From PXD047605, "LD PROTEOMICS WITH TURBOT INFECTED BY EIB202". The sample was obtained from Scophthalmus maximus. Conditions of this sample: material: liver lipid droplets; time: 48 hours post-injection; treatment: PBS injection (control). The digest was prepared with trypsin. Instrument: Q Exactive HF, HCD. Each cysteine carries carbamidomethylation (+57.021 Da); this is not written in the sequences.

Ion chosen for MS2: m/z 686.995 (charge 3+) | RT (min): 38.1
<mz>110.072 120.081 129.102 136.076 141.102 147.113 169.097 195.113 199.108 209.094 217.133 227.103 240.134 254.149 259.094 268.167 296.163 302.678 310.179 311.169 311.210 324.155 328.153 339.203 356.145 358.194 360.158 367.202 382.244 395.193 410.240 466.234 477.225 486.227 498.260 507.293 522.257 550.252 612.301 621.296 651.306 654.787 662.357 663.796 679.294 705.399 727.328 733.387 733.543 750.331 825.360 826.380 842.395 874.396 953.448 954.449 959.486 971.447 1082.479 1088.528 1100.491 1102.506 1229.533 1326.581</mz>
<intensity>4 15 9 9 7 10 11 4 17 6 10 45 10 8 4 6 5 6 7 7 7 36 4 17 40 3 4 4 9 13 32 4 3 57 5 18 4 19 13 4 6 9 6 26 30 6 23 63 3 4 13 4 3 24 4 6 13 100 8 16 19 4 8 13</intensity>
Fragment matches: {"120.081": "imm. F", "129.102": "y1-H2O", "136.076": "imm. Y", "141.102": "a2", "147.113": "y1", "169.097": "b2", "195.113": "PP internal", "199.108": "PE-CO internal", "209.094": "PE-H2O internal", "227.103": "PE internal", "240.134": "b3", "259.094": "EE internal", "268.167": "PAV internal", "310.179": "y2", "311.210": "a4", "324.155": "PPE internal", "339.203": "b4", "356.145": "EPE internal", "360.158": "PFD internal", "382.244": "a5", "395.193": "APPE internal", "410.240": "b5", "477.225": "y8-H2O(2+)", "486.227": "y8(2+)", "498.260": "y4", "507.293": "b6", "550.252": "PPEPE internal", "612.301": "y5", "654.787": "y11-H2O(2+)", "663.796": "y11(2+)", "679.294": "PPEPEE internal", "727.328": "y6", "733.387": "b8", "874.396": "y7", "959.486": "b10", "971.447": "y8", "1082.479": "y9-H2O", "1088.528": "b11", "1100.491": "y9", "1229.533": "y10", "1326.581": "y11"}
Sequences that fit:
- APAVAPPEPEEPFDNSTYK: 98%
Chemical formula: C93H135N21O32 | Calculated mass: 2057.9582 Da | Cleavages seen: 15 of 18 | Measured neutral mass: 2057.963 Da | Stretches of unproven order: A1-P2, P7-E8, S16-T17